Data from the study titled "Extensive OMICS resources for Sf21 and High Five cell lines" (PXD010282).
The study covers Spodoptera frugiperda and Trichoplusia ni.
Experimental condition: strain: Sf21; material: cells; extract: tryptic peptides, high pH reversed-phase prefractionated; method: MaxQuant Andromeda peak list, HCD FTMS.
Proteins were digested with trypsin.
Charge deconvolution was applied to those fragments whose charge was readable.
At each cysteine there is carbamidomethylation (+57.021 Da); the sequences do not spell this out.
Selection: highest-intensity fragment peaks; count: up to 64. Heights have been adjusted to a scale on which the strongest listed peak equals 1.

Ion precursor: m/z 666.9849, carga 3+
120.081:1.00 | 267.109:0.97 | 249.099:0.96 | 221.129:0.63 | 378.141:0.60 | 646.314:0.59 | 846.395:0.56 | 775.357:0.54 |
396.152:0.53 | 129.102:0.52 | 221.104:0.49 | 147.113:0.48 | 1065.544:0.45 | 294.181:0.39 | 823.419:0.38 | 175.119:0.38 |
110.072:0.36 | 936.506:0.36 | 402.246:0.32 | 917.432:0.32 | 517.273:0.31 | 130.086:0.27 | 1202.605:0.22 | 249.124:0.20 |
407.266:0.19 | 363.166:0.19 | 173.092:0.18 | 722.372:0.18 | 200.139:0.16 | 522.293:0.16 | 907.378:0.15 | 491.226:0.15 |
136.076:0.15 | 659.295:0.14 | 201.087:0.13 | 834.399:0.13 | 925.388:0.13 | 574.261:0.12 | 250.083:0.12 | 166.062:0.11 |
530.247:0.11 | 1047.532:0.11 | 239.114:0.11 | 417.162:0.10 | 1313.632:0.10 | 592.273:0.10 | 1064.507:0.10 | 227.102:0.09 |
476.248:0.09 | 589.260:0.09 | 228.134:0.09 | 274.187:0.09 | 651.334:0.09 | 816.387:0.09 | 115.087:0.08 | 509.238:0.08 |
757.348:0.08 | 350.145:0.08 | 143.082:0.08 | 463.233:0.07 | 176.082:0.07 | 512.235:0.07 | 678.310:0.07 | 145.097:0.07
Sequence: TFNIKN[Deamidated]DFTAAEEDQVR
Assignment confidence: probable
Mass error: -0.1 ppm
Intensity explained: 34%
Source protein: S-phase kinase-associated protein 1 (LOC118263681, S4WXF0)
Location: 137-153
Taxon: Spodoptera frugiperda
Neutral mass: 1997.933 Da
Order not shown by the fragments: T1-F2, K5-D7, F8-T9
Ions assigned: 120.081 immonium F, 175.119 y1, 221.129 a2, 249.124 b2, 274.187 y2, 363.166 b3, 402.246 y3, 476.248 b4, 517.273 y4, 646.314 y5, 757.348 y6-18, 775.357 y6, 816.387 b7-18, 834.399 b7, 846.395 y7, 917.432 y8, 1064.507 b9-18